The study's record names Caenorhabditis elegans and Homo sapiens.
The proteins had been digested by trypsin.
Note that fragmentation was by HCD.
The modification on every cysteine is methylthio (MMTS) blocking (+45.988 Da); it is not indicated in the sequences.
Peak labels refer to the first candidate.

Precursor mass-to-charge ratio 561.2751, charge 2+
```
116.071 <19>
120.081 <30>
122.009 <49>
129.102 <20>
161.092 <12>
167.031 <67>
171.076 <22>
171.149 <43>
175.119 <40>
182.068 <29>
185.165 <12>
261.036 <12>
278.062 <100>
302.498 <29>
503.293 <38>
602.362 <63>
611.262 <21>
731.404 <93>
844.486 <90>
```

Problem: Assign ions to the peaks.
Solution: 278.06 b2, 731.40 y6, 844.49 y7, 602.36 y5, 122.01 a1, 175.12 y1, 503.29 y4, 261.04 b2-NH3

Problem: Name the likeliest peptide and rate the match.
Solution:
1) CQIEVSQIR (0.99)